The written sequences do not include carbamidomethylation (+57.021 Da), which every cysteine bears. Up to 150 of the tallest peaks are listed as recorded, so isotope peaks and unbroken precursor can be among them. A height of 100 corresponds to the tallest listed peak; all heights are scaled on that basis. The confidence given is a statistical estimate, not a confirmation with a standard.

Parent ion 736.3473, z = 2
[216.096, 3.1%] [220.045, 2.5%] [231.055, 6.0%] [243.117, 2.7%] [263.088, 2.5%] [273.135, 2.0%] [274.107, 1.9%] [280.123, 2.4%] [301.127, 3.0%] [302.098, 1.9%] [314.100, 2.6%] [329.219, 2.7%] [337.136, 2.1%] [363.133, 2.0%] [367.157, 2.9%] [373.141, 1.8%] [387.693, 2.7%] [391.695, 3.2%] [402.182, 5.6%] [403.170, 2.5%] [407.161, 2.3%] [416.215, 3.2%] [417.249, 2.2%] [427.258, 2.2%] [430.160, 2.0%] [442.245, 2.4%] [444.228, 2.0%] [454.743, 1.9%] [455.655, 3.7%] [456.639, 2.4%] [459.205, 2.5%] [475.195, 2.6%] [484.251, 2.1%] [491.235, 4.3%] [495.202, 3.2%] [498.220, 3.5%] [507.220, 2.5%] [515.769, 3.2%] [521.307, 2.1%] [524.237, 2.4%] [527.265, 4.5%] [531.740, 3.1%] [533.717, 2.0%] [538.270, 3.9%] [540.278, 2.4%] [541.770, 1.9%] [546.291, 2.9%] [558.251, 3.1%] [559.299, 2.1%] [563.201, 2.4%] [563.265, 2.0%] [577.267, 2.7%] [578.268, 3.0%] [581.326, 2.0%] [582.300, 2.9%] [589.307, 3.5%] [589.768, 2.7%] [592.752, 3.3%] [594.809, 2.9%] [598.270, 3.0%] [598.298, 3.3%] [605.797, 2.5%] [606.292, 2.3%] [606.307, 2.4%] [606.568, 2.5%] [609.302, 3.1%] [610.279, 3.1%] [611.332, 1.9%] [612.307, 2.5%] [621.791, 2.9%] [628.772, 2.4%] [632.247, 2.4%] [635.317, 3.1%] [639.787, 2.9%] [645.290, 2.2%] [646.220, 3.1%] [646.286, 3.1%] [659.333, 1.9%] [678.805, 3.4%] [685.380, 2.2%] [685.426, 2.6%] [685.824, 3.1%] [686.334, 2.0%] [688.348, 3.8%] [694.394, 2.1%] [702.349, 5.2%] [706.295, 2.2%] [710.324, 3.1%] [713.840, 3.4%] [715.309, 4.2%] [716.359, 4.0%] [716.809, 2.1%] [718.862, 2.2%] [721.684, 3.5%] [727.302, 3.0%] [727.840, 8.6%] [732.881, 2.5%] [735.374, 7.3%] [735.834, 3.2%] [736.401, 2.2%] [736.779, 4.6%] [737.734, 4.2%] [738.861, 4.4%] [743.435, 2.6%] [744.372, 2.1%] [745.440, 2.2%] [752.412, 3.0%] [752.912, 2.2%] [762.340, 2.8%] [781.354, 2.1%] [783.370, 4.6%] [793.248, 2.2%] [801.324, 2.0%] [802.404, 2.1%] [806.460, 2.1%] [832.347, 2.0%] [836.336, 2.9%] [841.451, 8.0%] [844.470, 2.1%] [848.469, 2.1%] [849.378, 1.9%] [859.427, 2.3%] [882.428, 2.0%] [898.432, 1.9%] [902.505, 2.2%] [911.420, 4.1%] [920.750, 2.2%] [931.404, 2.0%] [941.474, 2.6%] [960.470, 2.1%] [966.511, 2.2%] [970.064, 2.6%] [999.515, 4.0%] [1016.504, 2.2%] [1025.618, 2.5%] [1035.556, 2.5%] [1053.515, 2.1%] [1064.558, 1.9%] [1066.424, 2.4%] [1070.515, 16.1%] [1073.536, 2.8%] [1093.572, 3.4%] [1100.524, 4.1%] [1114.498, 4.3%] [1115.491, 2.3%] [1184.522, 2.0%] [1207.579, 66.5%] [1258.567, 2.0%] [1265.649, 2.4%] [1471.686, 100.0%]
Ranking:
1. TYHGGDGFTEFLK (90%)
PTMs: none; Formula: C68H94N16O21; Calculated mass: 1470.6779 Da; Precursor error: +1.4 ppm; Explained intensity: 36%; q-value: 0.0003; From protein: D-isomer specific 2-hydroxyacid dehydrogenase family protein (BruAb1_0005, Q57G06); Organism: Brucella abortus; Neutral mass: 1470.680 Da; Residues whose order the peaks leave open: G5-D6, G7-K13
Ions assigned: precursor (1471.686) | y11 (1207.579) | y10 (1070.515) | precursor-NH3^2+ (727.840) | y7 (841.451) | b3 (402.182) | b5-H2O (498.220) | y12^2+ (685.824) | b4 (459.205) | y10-NH3 (1053.515)

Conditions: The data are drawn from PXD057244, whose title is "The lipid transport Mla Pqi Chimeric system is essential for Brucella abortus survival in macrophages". Sampled organism(s): Brucella abortus. Experimental condition: material: cell lysate; extract: Strep-tag affinity pull-down of MpcA (MagStrep XT beads). The sample was digested using trypsin. The experiment used timsTOF Pro as its mass spectrometer.